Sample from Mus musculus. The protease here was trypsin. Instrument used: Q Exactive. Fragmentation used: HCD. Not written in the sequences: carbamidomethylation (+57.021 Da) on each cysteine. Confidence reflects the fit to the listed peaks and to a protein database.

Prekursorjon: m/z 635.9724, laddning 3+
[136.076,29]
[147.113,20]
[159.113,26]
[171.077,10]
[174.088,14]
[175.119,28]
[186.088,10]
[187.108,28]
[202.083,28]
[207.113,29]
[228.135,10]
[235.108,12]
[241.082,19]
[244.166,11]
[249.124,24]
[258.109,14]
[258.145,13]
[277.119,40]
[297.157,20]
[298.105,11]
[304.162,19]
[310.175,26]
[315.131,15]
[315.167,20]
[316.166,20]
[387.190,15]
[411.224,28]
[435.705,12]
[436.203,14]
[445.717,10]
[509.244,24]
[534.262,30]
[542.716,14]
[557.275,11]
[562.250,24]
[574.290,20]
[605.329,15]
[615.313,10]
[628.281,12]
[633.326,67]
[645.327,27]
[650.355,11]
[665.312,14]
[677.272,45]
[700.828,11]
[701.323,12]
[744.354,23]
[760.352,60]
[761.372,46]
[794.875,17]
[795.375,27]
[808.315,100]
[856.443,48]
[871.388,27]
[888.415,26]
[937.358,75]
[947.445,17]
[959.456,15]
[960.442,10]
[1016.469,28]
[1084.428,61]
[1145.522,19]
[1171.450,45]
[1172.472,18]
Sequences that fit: {"KEEFVQEGAQDAYTYK": "99%"}
PTMs: none | Molecular formula: C85H124N20O30 | Monoisotopic mass: 1904.8792 Da | Matched intensity: 40% | Backbone bonds with an ion: 14 of 15 | Protein: Vesicular glutamate transporter 2 (Slc17a6, Q8BLE7) | Taxon: Mus musculus | Observed mass: 1904.895 Da | Order taken from the database: K1-E2
Fragment ions: Y immonium (136.076); y1 (147.113); internal EGA (258.109); b2 (258.145); y2 (310.175); internal QEG (315.131); b3 (387.190); y3 (411.224); y7-H2O(2+) (435.705); y7-NH3(2+) (436.203); b7(2+) (445.717); b4 (534.262); y4 (574.290); a5 (605.329); b5-H2O (615.313); y11-H2O(2+) (628.281); b5 (633.326); y5 (645.327); b6-NH3 (744.354); y6 (760.352); b6 (761.372); y7-NH3 (871.388); y7 (888.415); b8 (947.445); y8 (959.456); y9 (1016.469); y10 (1145.522)